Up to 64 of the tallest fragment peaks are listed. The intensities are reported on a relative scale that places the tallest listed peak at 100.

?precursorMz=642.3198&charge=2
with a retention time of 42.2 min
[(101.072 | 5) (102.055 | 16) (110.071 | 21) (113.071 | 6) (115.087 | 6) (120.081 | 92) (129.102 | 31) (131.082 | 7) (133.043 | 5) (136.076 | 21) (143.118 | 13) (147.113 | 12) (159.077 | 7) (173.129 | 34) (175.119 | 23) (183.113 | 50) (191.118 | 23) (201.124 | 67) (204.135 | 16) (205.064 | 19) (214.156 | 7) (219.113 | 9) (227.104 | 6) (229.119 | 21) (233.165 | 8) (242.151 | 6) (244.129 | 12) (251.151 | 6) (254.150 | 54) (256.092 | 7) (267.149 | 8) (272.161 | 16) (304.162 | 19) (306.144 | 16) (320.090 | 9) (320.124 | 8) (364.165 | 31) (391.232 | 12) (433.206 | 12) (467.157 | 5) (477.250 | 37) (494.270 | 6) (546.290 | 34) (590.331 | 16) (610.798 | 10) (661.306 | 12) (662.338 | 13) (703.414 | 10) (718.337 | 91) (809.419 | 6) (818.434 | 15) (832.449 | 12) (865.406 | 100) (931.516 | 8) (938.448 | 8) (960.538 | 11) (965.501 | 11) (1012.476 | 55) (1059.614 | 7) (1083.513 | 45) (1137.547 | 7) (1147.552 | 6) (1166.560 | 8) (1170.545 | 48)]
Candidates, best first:
1. ISAFFGDLEER (confidence 99%)
Modifications: none | Formula: C58H86N14O19 | Calculated mass: 1282.6194 Da | Precursor mass error: +4.4 ppm | Bonds covered: 9 of 10 | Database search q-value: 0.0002 | Measured neutral mass: 1282.625 Da | Order not shown by the fragments: G6-D7
Peak assignments:
  102.055 imm E
  120.081 imm F
  131.082 SA-CO internal
  159.077 SA internal
  173.129 a2
  175.119 y1
  183.113 b2-H2O
  191.118 AF-CO internal
  201.124 b2
  219.113 AF internal
  229.119 DL internal
  254.150 b3-H2O
  272.161 b3
  304.162 y2
  306.144 SAF internal
  320.124 FGD internal
  433.206 y3
  546.290 y4
  718.337 y6
  865.406 y7
  1012.476 y8
  1083.513 y9
  1170.545 y10
Probable co-eluting peptide: M(+15.99)GDFDLILC(+57.02)GK/2 at m/z 642.80, with y1 147.113, y2 204.135, b2 205.064, b3 320.090, y3 364.165, b4 467.157, y4 477.250, y5 590.331, y6 703.414

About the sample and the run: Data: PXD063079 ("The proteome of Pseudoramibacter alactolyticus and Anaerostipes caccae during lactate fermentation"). The study covers Anaerostipes caccae and Pseudoramibacter alactolyticus. Experimental condition: material: cells; time: mid-exponential phase. Digestion was done with trypsin. Instrument = Q Exactive; fragmentation = HCD.